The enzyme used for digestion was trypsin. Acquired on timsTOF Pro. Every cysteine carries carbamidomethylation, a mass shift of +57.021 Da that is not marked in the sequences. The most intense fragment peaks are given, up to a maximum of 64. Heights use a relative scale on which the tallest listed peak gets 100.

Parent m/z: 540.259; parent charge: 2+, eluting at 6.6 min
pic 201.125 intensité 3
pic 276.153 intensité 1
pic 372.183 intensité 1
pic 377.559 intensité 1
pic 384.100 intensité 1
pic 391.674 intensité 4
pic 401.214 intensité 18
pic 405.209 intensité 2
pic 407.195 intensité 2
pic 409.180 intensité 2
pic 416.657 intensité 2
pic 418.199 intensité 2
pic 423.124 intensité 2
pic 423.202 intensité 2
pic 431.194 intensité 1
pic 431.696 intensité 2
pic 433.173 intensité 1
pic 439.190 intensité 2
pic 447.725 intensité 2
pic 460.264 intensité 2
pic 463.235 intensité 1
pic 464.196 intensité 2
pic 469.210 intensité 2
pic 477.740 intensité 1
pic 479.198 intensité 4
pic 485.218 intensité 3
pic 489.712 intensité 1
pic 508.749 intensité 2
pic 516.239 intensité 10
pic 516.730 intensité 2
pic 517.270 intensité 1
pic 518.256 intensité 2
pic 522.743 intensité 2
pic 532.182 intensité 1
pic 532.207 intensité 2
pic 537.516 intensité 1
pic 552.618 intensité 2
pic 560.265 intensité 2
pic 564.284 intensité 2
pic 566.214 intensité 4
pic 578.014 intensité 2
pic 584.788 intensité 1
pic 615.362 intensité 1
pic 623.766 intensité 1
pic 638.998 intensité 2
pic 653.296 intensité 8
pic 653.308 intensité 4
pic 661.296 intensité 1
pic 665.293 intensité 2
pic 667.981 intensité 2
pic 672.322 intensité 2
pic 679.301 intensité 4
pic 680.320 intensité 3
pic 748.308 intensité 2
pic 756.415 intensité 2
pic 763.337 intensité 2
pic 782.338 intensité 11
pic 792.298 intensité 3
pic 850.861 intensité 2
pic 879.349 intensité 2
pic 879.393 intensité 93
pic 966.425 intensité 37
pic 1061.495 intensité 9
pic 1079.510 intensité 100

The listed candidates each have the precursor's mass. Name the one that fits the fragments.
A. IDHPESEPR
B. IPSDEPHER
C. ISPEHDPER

It is C, ISPEHDPER.

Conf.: 99%
Ion assignments:
p+	1079.510
y7+	879.393
y8+	966.425
y3+	401.214
y6+	782.338
y4+	516.239
y5+	653.296
y6++	391.674
b6+	679.301
b2+	201.125
y7-H2O++	431.194
b6-H2O+	661.296